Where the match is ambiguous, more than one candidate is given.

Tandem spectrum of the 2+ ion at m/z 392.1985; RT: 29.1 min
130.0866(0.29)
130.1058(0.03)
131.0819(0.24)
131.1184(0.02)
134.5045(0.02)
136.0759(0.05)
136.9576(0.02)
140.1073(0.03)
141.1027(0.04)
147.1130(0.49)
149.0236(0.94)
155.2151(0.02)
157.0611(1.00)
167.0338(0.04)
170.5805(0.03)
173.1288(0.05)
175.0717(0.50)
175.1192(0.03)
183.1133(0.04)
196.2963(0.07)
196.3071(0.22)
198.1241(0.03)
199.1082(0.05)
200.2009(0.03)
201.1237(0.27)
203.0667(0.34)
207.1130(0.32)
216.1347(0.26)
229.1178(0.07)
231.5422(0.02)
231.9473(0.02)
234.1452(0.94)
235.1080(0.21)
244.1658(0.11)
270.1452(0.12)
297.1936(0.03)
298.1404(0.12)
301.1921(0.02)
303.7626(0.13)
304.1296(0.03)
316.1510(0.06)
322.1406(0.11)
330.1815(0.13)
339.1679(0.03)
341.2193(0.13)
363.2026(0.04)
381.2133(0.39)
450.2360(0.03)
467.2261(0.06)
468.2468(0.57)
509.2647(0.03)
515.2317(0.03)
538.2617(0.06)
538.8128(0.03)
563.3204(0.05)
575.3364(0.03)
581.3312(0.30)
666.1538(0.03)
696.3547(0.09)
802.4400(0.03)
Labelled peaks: 130.0866 -> y1-17, 147.1130 -> y1, 173.1288 -> int. LS-28, 175.0717 -> a2, 183.1133 -> int. LS-18, 201.1237 -> int. LS, 203.0667 -> b2, 207.1130 -> int. SF-28, 216.1347 -> y2-18, 229.1178 -> int. DL, 234.1452 -> y2, 235.1080 -> int. SF, 298.1404 -> b3-18, 304.1296 -> int. SFS-18, 316.1510 -> b3, 322.1406 -> int. SFS, 363.2026 -> y3-18, 381.2133 -> y3, 450.2360 -> y4-18, 468.2468 -> y4, 563.3204 -> y5-18, 581.3312 -> y5, 696.3547 -> y6
Potential peptides:
#1 SDLSFSK (prob. 0.99)
Chemical formula: C34H54N8O13
Theoretical neutral mass: 782.3810 Da
Matched intensity: 58%
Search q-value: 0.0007
Taxon: Equus caballus
Residues whose order the peaks leave open: none

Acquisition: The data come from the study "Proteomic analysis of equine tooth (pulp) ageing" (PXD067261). The sample was sourced from Equus caballus. Experimental condition: material: dental pulp of cheek tooth; extract: guanidine hydrochloride extract. Proteins were cut into peptides with trypsin. Spectra were acquired on Q Exactive HF.